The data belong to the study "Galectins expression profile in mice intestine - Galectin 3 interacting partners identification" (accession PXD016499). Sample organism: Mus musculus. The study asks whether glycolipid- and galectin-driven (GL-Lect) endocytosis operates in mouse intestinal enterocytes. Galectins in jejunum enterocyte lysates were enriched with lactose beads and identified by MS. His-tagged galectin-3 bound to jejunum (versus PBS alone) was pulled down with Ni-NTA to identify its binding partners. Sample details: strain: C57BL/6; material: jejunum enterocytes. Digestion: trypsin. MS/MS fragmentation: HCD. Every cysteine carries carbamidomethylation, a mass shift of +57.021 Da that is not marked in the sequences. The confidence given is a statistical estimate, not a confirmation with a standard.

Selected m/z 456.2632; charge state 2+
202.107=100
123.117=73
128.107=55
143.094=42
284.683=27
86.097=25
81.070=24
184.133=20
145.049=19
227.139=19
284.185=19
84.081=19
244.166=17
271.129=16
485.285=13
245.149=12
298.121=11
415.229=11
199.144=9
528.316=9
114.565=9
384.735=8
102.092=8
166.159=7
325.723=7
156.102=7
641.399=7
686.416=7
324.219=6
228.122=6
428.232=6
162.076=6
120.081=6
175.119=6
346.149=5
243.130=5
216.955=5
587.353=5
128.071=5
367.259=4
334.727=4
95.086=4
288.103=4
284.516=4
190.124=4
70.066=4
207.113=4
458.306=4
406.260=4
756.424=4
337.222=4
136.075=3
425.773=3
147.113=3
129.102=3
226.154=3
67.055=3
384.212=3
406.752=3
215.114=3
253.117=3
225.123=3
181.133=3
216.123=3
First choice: (ac)-LDLLGNPK (strong)
Mods: acetylation on the N-terminus; Mass error: -0.6 ppm; Explained intensity: 28%; Bond coverage: 6 of 7; Taxon: Mus musculus; Neutral mass: 910.512 Da; Residues whose order the peaks leave open: G5-N6
Fragment matches: 70.066 -> imm(P), 84.081 -> imm(K-NH3), 86.097 -> imm(L/I), 128.107 -> a1, 129.102 -> y1-H2O, 147.113 -> y1, 156.102 -> b1, 226.154 -> y2-H2O, 227.139 -> y2-NH3, 243.130 -> a2, 244.166 -> y2, 253.117 -> b2-H2O, 271.129 -> b2, 384.212 -> b3, 415.229 -> y4, 528.316 -> y5, 641.399 -> y6, 756.424 -> y7